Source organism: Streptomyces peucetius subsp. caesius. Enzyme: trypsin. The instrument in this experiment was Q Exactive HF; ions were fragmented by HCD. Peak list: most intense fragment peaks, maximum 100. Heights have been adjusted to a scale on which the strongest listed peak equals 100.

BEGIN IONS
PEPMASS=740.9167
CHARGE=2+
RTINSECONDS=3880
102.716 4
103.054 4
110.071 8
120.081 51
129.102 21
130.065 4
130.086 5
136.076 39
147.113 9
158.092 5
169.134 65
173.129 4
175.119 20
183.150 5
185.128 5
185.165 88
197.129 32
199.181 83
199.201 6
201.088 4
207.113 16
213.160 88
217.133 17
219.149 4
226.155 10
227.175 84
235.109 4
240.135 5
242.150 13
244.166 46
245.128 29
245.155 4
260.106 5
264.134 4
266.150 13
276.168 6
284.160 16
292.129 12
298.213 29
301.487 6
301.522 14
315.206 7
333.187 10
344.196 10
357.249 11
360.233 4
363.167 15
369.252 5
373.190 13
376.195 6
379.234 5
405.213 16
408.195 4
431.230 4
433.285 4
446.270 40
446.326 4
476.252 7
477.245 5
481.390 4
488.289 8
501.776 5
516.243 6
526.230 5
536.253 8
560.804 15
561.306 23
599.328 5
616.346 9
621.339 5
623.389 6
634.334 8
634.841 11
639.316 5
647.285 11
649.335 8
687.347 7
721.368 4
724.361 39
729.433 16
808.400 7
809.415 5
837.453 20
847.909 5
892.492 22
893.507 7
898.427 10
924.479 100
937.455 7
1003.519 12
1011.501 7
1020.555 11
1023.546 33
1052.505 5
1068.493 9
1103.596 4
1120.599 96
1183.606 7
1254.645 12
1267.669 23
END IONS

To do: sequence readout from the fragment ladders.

Taking the precursor at m/z 740.9167 with its charge of 2+, we get a neutral mass of 1479.819 Da.

y ions: C-terminus first, starting mass water plus a proton (19.018):
y1 147.113: +128.095 = K
y2 244.166: +97.053 = P
y3 357.249: +113.083 = L/I
y4 488.289: +131.040 = M
y5 616.346: +128.057 = Q
y6 729.433: +113.087 = L/I
y7 892.492: +163.059 = Y
y8 1020.555: +128.063 = Q
y9 1183.606: +163.051 = Y
y10 1254.645: +71.039 = A
Remainder from the last y ion to MH+: 226.18 = possibly L/I + L/I

The b series is read from the N-terminus and starts from a proton (1.007):
b2 227.175: +226.168 = possibly L/I + L/I
b3 298.213: +71.038 = A

Reading, N- to C-terminus: [gap 226.168]AYQYLQMLPK (unresolved stretches are given as masses). Any L could be I.

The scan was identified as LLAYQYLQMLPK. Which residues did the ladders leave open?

Gap 226.168 -> LL (226.168)
Whole peptide: calculated 1479.816 Da, measured 1479.819.

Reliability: confident
Fragment ions:
129.102	y(1)-H2O
130.086	y(1)-NH3
136.076	imm Y
147.113	y(1)
199.181	a(2)
226.155	y(2)-H2O
227.175	b(2)
244.166	y(2)
298.213	b(3)
357.249	y(3)
363.167	int. AYQ
373.190	int. LQM
405.213	int. QYL
476.252	int. LAYQ
488.289	y(4)
526.230	int. AYQY
536.253	int. YLQM
599.328	y(5)-NH3
616.346	y(5)
729.433	y(6)
892.492	y(7)
1003.519	y(8)-NH3
1020.555	y(8)
1183.606	y(9)
1254.645	y(10)